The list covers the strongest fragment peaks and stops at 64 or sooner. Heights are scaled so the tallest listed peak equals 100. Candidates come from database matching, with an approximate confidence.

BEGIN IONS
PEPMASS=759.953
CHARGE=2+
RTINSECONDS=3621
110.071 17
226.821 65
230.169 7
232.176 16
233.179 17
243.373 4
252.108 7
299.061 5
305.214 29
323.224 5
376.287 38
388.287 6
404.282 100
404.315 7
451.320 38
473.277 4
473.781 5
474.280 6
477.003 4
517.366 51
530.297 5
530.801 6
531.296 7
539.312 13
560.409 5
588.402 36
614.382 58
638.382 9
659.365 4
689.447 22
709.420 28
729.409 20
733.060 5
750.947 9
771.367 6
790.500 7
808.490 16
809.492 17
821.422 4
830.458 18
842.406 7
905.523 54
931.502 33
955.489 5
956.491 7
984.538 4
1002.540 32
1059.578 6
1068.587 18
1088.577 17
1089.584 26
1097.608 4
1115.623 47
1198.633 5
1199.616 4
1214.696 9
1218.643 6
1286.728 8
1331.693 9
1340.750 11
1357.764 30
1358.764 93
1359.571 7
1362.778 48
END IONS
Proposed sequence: [+304.2071]-VLATTDYK[+304.2071] - 0.99
PTMs: a TMTpro tag on the N-terminus and a TMTpro tag on K8
Share of listed intensity explained: 51%
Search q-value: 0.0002
Measured neutral mass: 1517.891 Da
Annotation: 305.214 -> intact tag; 376.287 -> a1; 404.282 -> b1; 451.320 -> y1; 517.366 -> b2; 560.409 -> a3; 588.402 -> b3; 614.382 -> y2; 689.447 -> b4; 729.409 -> y3; 750.947 -> prec-H2O++; 790.500 -> b5; 830.458 -> y4; 905.523 -> b6; 931.502 -> y5; 984.538 -> y6-H2O; 1002.540 -> y6; 1068.587 -> b7; 1097.608 -> y7-H2O; 1115.623 -> y7
Probably co-isolated: [+304.2071]-SFVAVHNQPGLYVGQQAR, 3+, precursor 759.08. Ions: 539.312 -> b2; 638.382 -> b3; 709.420 -> b4; 808.490 -> b5; 821.422 -> y7; 1088.577 -> y10

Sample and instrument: The proteins had been digested by trypsin. Instrument of acquisition: Orbitrap Fusion Lumos.